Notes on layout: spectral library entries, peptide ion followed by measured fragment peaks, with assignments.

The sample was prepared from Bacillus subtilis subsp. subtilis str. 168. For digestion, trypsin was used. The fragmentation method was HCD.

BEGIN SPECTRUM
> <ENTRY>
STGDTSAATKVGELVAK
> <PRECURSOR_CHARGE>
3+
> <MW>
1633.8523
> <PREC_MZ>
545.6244
ProductMz,Relative intensity,Annotation
116.070,100,
129.102,98,y1-H2O
130.086,21,y1-NH3
140.070,10,
143.081,54,int AA
147.112,30,y1
159.076,13,int TG
161.091,86,a2
171.076,25,b2-H2O
185.091,10,
186.086,9,
189.086,37,b2
213.086,21,
218.149,36,y2
228.133,9,
230.148,15,int TK
274.101,14,int TGD
317.217,12,y3
325.113,9,
343.123,10,b4-H2O
430.300,10,y4
440.215,10,
454.210,13,
472.220,32,
490.231,12,
543.831,9,y11++
583.266,13,
587.346,12,y12++
616.364,29,y6
684.297,37,
715.433,31,y7
723.889,29,y15++
724.390,30,y15++ 13C
797.381,16,
831.415,9,
843.529,15,y8
944.570,24,y9
1015.607,22,y10
1086.646,9,y11
1130.560,10,
END SPECTRUM
ID confidence: secure

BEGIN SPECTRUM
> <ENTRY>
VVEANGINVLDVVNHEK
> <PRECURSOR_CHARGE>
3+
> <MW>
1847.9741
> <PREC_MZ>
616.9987
ProductMz,Relative intensity,Annotation
102.055,24,imm E
110.071,24,imm H
120.081,40,
129.102,75,y1-H2O
130.049,11,
136.075,30,
141.102,14,
143.117,17,
169.097,11,
171.149,100,a2
172.071,13,int NG
173.092,13,
173.128,11,
183.112,14,
186.123,18,int NV-CO
187.107,12,
199.143,33,b2
200.138,27,int IN-CO
201.123,18,int VE-CO
214.118,11,int NV
228.133,13,int IN
229.118,19,int VE
240.133,13,
243.108,12,int ANG
254.149,11,
285.155,15,int NGI
297.119,13,
328.186,13,b3
354.140,20,
372.149,11,int EANG
413.212,21,y3
527.254,22,y4
626.324,15,y5
710.394,17,
725.392,19,y6
840.419,36,y7
899.517,15,
953.505,51,y8
1052.573,14,y9
1166.615,35,y10
END SPECTRUM
ID confidence: secure

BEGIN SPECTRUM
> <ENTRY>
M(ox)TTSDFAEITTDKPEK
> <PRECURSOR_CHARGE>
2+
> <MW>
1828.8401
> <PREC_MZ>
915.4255
ProductMz,Relative intensity,Annotation
120.081,43,imm F
129.102,83,y1-H2O
130.086,9,y1-NH3
138.054,21,
147.112,13,y1
157.096,34,
167.081,13,
185.091,37,b2-CH4SO
186.122,23,
214.118,26,
221.094,25,a2
226.155,11,int KP
227.102,22,int PE
228.134,49,
231.079,24,b2-H2O
244.126,11,int DK
249.088,75,b2
286.139,11,b3-CH4SO
327.168,9,
345.173,9,int TDK
350.135,13,b3
373.205,100,y3
431.209,12,int ITTD
501.302,52,y4
513.232,26,
552.192,10,b5
717.373,20,y6
818.424,47,y7
931.506,26,y8
931.988,12,
1060.552,43,y9
1061.542,10,
1131.581,40,y10
1186.656,10,
1278.655,22,y11
1279.638,13,
1393.670,13,y12
1480.693,8,y13
1481.679,22,
1581.742,10,y14
END SPECTRUM
ID confidence: secure